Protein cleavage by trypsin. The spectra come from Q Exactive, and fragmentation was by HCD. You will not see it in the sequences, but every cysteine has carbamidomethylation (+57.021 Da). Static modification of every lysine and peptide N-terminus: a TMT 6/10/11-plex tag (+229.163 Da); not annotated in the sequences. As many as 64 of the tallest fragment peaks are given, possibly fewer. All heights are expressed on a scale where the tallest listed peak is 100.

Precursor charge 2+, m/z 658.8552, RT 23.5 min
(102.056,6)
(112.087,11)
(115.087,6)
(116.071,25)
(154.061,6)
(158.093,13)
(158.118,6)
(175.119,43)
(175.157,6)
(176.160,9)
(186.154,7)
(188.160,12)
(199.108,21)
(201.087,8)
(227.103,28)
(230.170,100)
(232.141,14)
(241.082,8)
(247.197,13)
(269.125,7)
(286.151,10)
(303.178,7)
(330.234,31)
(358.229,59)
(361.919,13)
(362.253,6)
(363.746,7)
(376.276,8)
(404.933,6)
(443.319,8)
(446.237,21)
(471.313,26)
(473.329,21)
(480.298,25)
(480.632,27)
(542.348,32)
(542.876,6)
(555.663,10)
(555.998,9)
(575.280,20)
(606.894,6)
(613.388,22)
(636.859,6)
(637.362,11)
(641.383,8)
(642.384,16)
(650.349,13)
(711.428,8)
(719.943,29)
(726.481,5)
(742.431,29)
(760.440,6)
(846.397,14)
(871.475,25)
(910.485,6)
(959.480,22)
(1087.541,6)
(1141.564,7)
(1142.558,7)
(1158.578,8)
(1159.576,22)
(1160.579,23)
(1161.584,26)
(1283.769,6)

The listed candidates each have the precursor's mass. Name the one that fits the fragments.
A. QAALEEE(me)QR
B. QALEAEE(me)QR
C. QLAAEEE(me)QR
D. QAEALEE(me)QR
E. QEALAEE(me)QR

C
Matches among the b and y ions: 9 for A, 9 for B, 12 for C, 8 for D and 8 for E.

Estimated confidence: highly likely
Matched peaks: 175.119 = y1+, 303.178 = y2+, 446.237 = y3+, 575.280 = y4+, 846.397 = y7+, 959.480 = y8+, 358.229 = b1+, 471.313 = b2+, 542.348 = b3+, 613.388 = b4+, 742.431 = b5+, 871.475 = b6+, 158.093 = y1-NH3+, 286.151 = y2-NH3+, 330.234 = a1+, 443.319 = a2+, 102.056 = immonium E, 112.087 = immonium R-NH3, 230.170 = whole tag